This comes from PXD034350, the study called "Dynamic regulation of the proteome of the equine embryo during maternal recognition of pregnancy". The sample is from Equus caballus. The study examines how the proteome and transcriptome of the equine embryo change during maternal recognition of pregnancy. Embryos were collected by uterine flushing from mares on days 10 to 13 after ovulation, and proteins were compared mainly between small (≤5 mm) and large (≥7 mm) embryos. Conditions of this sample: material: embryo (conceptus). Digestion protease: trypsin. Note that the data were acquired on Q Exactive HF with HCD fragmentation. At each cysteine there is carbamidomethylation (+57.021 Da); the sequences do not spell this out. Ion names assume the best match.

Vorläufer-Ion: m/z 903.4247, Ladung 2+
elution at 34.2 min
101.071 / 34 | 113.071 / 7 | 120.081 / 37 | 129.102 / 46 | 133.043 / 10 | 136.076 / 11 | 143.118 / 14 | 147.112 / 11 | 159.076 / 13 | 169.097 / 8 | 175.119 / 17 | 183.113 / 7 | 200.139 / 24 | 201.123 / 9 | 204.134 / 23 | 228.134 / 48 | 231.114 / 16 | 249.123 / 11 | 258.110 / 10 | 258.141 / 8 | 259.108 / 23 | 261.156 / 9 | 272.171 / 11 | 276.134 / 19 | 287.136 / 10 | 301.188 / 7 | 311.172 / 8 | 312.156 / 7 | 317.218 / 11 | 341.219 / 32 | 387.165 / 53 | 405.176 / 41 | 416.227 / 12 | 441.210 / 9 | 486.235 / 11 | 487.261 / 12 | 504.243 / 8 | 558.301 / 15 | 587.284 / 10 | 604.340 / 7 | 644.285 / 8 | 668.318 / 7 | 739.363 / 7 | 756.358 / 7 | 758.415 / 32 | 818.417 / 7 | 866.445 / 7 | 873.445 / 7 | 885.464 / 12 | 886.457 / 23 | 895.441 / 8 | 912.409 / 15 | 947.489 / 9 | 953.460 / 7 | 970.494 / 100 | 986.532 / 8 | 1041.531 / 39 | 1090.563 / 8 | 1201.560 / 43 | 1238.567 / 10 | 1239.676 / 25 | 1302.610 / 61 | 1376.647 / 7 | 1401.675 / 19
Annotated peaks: 101.071 is Imm-Q; 120.081 is Imm-F; 133.043 is Imm-C(cam); 169.097 is int(AP); 175.119 is y1; 183.113 is int(VT-18); 200.139 is int(QV-28); 201.123 is int(VT); 228.134 is int(QV); 249.123 is a2; 259.108 is b2-18; 272.171 is y2; 276.134 is int(FQ); 287.136 is int(AAGS); 387.165 is b3-18; 405.176 is b3; 416.227 is y4; 486.235 is b4-18; 487.261 is y5; 504.243 is b4; 558.301 is y6; 587.284 is b5-18; 758.415 is y8; 873.445 is y9; 953.460 is y10-17; 970.494 is y10; 1041.531 is y11; 1201.560 is y12; 1302.610 is y13; 1401.675 is y14
Candidate: EFQVTCAPDSLAAGSPR
Reliability: 99%
Also possible: -
Elemental formula: C76H120N22O27S
Precursor error: -3.6 ppm
Cleavages seen: 12 of 16
Protein: Presequence protease, mitochondrial (PITRM1, A0A9L0SK33)
Protein positions: 307-323
Species: Equus caballus